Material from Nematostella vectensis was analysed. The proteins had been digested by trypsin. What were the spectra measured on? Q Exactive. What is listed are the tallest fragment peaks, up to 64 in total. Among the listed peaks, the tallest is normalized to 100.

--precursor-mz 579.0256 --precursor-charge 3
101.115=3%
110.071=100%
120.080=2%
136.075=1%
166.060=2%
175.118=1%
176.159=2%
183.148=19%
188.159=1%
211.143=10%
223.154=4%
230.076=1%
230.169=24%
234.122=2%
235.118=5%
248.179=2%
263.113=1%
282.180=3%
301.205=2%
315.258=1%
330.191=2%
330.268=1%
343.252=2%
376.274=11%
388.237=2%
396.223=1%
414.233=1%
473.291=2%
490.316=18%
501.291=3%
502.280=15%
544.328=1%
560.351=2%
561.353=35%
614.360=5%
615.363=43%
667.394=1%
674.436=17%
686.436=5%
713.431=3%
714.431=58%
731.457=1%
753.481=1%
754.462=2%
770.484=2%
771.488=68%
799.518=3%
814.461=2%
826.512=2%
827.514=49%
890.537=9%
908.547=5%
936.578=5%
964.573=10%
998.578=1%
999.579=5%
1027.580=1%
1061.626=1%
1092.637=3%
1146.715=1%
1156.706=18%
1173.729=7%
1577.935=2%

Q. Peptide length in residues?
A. 12 residues in total.

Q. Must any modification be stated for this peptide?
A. Yes. Modification list: a TMT 6/10/11-plex tag on the N-terminus and a TMT 6/10/11-plex tag on K12.

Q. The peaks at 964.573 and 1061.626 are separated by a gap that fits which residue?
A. The two peaks differ by 97.053; this matches proline (P), residue mass 97.053.

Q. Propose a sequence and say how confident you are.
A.
  (+229.16)-ASNLVLHPLANK(+229.16) [confident, 99%]

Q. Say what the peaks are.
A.
110.071: imm H
183.148: int. PL-CO
211.143: int. PL
230.169: whole tag
235.118: int. HP
282.180: int. PLA
301.205: b(1)
376.274: y(1)
388.237: b(2)
396.223: int. PLAN
414.233: int. SNLV
473.291: y(2)-NH3
490.316: y(2)
502.280: b(3)
544.328: y(3)-NH3
561.353: y(3)
615.363: b(4)
674.436: y(4)
686.436: a(5)
714.431: b(5)
754.462: y(5)-NH3
771.488: y(5)
799.518: a(6)
827.514: b(6)
908.547: y(6)
936.578: a(7)
964.573: b(7)
1061.626: b(8)
1156.706: b(9)-H2O

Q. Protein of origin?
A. C3/C5 convertase (NvBf-1, B9X082), residues 532 to 543; number of other genes with the same peptide: 1.

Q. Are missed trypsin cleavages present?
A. No site was missed.

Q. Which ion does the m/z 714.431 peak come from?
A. The peak at m/z 714.431 is b(5): the first 5 residues (ASNLV), charge 1+.